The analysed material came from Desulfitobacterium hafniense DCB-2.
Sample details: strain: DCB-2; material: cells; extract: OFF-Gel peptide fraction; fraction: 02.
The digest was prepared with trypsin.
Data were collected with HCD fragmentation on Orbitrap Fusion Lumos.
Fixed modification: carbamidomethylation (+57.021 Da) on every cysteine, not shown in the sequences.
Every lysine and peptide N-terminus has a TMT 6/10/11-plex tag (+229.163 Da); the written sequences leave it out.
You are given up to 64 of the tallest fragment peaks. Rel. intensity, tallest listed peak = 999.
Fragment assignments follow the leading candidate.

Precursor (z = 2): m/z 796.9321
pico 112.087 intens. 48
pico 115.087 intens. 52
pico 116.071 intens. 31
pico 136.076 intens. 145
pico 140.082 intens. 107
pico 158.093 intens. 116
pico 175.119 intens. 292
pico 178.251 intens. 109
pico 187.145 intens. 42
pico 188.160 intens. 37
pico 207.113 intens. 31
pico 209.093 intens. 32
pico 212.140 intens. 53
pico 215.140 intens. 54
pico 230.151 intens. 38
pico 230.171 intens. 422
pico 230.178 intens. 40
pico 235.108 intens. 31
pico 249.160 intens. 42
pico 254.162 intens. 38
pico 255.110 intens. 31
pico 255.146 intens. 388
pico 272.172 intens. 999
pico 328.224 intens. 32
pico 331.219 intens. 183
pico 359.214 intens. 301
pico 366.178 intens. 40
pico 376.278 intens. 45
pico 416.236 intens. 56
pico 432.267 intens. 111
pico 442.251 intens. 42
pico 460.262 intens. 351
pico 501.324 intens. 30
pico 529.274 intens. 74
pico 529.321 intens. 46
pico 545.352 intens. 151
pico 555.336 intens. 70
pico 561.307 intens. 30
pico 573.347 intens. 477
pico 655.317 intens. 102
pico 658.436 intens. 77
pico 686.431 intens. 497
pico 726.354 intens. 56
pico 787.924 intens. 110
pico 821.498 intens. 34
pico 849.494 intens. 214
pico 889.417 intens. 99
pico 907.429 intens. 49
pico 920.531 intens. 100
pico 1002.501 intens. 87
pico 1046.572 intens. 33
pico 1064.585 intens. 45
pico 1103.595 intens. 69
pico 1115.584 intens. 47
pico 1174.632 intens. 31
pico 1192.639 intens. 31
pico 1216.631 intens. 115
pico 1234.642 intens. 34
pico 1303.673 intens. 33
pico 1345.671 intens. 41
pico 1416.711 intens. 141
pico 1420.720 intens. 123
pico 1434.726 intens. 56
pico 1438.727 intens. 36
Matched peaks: nothing assigned
Matches: none found
Neutral mass: 1591.850 Da